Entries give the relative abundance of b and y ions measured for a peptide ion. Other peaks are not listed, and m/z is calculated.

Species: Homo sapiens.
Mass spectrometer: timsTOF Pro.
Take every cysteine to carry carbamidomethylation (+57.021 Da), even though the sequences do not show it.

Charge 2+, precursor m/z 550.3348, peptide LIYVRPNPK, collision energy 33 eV
244.166 58 y2
358.208 6 y3
390.239 25 b3
455.261 49 y4
489.307 20 b4
611.362 52 y5
645.408 26 b5
710.431 47 y6
856.504 55 b7
873.494 100 y7
986.578 23 y8

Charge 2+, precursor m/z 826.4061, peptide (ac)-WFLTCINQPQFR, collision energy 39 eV
322.187 24 y2
376.166 23 b2
450.246 13 y3
489.250 14 b3
547.299 100 y4
590.297 12 b4
675.357 33 y5
750.328 5 b5
789.400 77 y6
863.412 7 b6
902.484 26 y7
977.455 9 b7
1062.515 13 y8
1105.514 6 b8
1163.563 45 y9
1276.647 14 y10
1330.625 6 b10
1423.715 10 y11
1477.693 8 b11

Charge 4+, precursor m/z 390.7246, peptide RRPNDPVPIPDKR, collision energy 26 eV
258.150 11 y4^2
262.656 12 b4^2
303.214 36 y2
313.210 2 b2
320.170 100 b5^2
368.696 21 b6^2
410.262 10 b3
418.230 40 b7^2
418.241 24 y3
466.757 8 b8^2
515.294 29 y4
524.305 13 b4
624.341 12 y11^2
628.378 5 y5
639.332 4 b5
725.430 10 y6
736.385 7 b6
835.453 7 b7